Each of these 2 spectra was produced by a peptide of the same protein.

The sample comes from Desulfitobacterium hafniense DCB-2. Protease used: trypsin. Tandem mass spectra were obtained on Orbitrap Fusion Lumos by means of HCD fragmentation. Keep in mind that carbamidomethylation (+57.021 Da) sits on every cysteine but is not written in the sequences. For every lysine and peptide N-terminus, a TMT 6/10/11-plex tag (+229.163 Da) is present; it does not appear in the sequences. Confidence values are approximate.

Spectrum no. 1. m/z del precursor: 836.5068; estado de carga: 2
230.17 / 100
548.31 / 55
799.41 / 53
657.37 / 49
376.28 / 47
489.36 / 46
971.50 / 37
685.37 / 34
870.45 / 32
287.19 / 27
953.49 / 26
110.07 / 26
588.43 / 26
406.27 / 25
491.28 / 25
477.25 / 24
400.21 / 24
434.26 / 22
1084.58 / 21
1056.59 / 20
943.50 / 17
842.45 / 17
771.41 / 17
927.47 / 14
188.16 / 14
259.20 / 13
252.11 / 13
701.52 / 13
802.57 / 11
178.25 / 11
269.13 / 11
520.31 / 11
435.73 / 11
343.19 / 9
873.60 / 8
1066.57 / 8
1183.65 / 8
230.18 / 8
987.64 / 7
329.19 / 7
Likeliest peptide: GFGGHNATIVLK
Chance of being right: 0.99
Fragment matches:
110.07 immonium H
230.17 cleaved tag
252.11 internal-HN
259.20 a1
287.19 b1
376.28 y1
400.21 b6++
406.27 a2
434.26 b2
435.73 b7++
477.25 b8-H2O++
489.36 y2
491.28 b3
520.31 a4
548.31 b4
588.43 y3
657.37 a5
685.37 b5
701.52 y4
771.41 a6
799.41 b6
802.57 y5
842.45 a7
870.45 b7
873.60 y6
943.50 a8
953.49 b8-H2O
971.50 b8
987.64 y7
1056.59 a9
1066.57 b9-H2O
1084.58 b9
1183.65 b10

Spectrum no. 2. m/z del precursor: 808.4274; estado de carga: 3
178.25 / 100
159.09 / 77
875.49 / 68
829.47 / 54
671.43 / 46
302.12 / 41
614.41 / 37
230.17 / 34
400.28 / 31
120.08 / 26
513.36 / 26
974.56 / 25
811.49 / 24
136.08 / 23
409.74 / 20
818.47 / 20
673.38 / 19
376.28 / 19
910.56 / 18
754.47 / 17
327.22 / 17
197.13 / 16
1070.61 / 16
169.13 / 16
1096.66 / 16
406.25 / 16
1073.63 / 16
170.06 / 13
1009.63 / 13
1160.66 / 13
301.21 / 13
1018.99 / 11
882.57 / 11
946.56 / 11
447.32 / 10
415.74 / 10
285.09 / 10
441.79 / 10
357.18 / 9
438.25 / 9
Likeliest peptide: AVITGM(+15.99)GVVSPVGSNLETFWN
Chance of being right: 0.99
Fragment matches:
120.08 immonium F
159.09 immonium W
169.13 internal-PV-CO
197.13 internal-PV
230.17 cleaved tag
301.21 b1
302.12 y2-NH3
357.18 internal-NLE
400.28 b2
513.36 b3
614.41 b4
671.43 b5
754.47 b6-CH4SO
811.49 b7-CH4SO
818.47 b6
875.49 b7
910.56 b8-CH4SO
946.56 a8
974.56 b8
1009.63 b9-CH4SO
1073.63 b9
1096.66 b10-CH4SO
1160.66 b10

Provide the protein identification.
3-oxoacyl-[acyl-carrier-protein] synthase 2 (Dhaf_3814, B8FRS0).

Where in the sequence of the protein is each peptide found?
AVITGMGVVSPVGSNLETFWN (6-26), GFGGHNATIVLK (399-410).

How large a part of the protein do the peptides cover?
33 of its 412 residues (8%).